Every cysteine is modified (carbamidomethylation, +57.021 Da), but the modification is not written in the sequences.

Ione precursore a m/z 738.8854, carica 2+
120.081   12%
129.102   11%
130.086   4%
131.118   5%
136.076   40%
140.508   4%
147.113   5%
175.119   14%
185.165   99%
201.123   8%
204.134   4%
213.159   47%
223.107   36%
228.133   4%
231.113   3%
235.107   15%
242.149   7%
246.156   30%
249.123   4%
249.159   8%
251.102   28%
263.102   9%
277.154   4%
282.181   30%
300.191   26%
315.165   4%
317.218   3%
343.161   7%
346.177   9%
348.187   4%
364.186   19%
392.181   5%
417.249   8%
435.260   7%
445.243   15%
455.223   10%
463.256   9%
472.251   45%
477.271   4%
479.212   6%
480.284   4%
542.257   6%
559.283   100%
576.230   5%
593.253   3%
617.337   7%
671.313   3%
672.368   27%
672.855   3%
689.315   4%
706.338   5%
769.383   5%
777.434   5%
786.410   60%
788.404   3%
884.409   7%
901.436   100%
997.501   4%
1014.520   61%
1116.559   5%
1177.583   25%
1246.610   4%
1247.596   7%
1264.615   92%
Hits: {"VISYLDNISPEAR": 0.99}
Mods: none
Molecular formula: C65H105N17O22
Calculated monoisotopic mass: 1475.7620 Da
Precursor error: -3.9 ppm
Share of listed intensity explained: 87%
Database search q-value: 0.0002
From protein: Shikimate dehydrogenase (aroE, D8DWU7)
Peak identities: {"136.08": "imm(Y)", "175.12": "y1", "185.17": "a2", "201.12": "IS internal", "213.16": "b2", "223.11": "SY-CO internal", "228.13": "NI internal", "246.16": "y2", "249.16": "YL-CO internal", "251.10": "SY internal", "277.15": "YL internal", "282.18": "b3-H2O", "300.19": "b3", "315.17": "NIS internal", "343.16": "LDN internal", "346.18": "ISY-H2O internal", "364.19": "ISY internal", "392.18": "YLD internal", "435.26": "a4", "445.24": "b4-H2O", "455.22": "y4-NH3", "463.26": "b4", "472.25": "y4", "477.27": "ISYL internal", "479.21": "SYLD internal", "542.26": "y5-NH3", "559.28": "y5", "672.37": "y6", "769.38": "y7-NH3", "786.41": "y7", "884.41": "y8-NH3", "901.44": "y8", "997.50": "y9-NH3", "1014.52": "y9", "1177.58": "y10", "1246.61": "y11-H2O", "1247.60": "y11-NH3", "1264.62": "y11"}

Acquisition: The sample analysed here came from Segatella baroniae B14. Sample details: strain: B14; material: cells; medium: M2-B. For digestion, trypsin was used. The measurements used Q Exactive HF as the mass spectrometer and HCD for fragmentation.